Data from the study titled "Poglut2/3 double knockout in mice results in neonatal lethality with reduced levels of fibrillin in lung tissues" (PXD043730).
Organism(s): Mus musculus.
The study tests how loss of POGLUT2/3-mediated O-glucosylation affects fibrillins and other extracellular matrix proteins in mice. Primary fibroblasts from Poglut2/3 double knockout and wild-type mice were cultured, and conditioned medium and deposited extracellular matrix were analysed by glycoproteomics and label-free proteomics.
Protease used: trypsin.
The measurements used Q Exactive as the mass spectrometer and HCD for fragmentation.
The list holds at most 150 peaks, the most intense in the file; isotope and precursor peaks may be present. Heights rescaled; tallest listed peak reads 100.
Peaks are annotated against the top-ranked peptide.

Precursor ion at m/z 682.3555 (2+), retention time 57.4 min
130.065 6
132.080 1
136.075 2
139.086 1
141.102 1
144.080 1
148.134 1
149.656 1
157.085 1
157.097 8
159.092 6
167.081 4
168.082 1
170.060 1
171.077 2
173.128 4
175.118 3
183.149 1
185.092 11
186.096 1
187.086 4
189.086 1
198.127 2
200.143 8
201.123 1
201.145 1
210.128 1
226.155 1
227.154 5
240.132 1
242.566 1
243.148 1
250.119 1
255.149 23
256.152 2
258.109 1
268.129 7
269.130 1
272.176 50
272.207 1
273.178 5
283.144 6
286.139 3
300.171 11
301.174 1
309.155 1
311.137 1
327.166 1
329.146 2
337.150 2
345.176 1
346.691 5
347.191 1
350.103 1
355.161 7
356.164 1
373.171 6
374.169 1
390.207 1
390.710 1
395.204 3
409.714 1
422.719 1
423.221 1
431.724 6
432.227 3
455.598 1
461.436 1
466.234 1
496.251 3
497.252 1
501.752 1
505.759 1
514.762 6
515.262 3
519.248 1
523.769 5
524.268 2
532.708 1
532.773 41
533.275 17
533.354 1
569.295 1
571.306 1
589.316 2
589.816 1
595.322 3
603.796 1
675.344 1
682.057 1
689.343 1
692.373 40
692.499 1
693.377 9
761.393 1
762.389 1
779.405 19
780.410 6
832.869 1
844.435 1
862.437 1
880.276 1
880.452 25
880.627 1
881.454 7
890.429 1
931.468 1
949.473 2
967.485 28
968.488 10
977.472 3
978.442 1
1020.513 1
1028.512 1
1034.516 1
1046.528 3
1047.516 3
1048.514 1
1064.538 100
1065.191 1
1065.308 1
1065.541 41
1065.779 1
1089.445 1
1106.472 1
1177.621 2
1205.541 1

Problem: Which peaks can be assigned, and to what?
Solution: 175.118 -> y1, 395.204 -> y3, 496.251 -> y4, 595.322 -> y5, 692.373 -> y6, 346.691 -> y6++, 779.405 -> y7, 390.207 -> y7++, 880.452 -> y8, 967.485 -> y9, 1064.538 -> y10, 532.773 -> y10++, 1177.621 -> y11, 589.316 -> y11++, 300.171 -> b2, 675.344 -> y6-NH3, 761.393 -> y7-H2O, 862.437 -> y8-H2O, 431.724 -> y8-H2O++, 949.473 -> y9-H2O, 1046.528 -> y10-H2O, 1047.516 -> y10-NH3, 523.769 -> y10-H2O++, 272.176 -> a2, 157.097 -> int(PS-CO), 167.081 -> int(PS-H2O), 171.077 -> int(ST-H2O), 173.128 -> int(VT-CO), 185.092 -> int(PS), 189.086 -> int(ST), 201.123 -> int(VT), 268.129 -> int(PST-H2O), 286.139 -> int(PST), 373.171 -> int(PSTS), 569.295 -> int(PSTSPV), 136.075 -> imm. Y, 159.092 -> imm. W, 186.096 -> int(PS) isotope, 269.130 -> int(PST-H2O) isotope, 273.178 -> a2 isotope, 301.174 -> b2 isotope, 347.191 -> y6++ isotope, 390.710 -> y7++ isotope, 432.227 -> y8-H2O++ isotope, 497.252 -> y4 isotope, 524.268 -> y10-H2O++ isotope, 533.275 -> y10++ isotope, 589.816 -> y11++ isotope, 693.377 -> y6 isotope, 780.410 -> y7 isotope, 881.454 -> y8 isotope, 968.488 -> y9 isotope, 1048.514 -> y10-NH3 isotope, 1065.541 -> y10 isotope

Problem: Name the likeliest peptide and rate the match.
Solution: WLPSTSPVTGYR
Estimated probability: 99%

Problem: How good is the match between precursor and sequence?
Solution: Theoretical m/z = 682.3539, thus error = +2.4 ppm.